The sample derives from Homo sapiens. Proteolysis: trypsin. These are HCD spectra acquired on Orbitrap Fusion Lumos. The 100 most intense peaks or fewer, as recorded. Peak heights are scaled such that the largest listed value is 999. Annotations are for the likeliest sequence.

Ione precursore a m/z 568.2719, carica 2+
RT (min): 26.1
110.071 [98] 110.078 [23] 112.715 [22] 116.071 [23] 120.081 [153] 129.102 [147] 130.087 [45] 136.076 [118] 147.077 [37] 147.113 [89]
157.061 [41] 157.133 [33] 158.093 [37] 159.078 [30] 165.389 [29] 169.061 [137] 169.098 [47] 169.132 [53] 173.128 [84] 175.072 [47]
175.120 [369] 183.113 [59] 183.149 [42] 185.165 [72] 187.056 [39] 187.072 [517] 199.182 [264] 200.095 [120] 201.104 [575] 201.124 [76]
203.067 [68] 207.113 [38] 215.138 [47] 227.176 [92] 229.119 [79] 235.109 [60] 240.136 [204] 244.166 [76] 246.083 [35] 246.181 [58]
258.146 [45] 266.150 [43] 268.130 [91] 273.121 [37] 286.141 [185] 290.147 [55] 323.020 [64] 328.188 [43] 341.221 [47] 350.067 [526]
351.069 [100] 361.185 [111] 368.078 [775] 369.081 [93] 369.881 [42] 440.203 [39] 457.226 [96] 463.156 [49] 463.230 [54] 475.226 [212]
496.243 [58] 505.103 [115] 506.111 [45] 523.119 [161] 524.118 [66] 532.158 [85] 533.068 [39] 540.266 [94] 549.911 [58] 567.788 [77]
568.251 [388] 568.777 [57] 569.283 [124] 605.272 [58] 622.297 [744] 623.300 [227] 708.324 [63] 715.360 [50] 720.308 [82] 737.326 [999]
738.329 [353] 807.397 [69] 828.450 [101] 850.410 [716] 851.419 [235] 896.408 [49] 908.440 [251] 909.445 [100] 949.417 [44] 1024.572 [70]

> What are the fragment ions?
175.120 y1
290.147 y2
361.185 y3
475.226 y4
622.297 y5
737.326 y6
850.410 y7
187.072 b2
286.141 b3
158.093 y1-NH3
273.121 y2-NH3
605.272 y5-NH3
169.061 b2-H2O
268.130 b3-H2O
496.243 b5-H2O
159.078 a2
258.146 a3
201.124 int. LD-CO
229.119 int. LD
328.188 int. VLD
120.081 Imm-F
623.300 y5 13C
738.329 y6 13C
851.419 y7 13C

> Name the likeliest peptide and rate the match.
  EGVLDFNADR (firm, 99%)

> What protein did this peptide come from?
Centrosomal protein of 78 kDa (CEP78, Q5JTW2), residues 40 to 49.

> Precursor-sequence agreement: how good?
The calculated m/z is 568.2726, so the error is -1.1 ppm.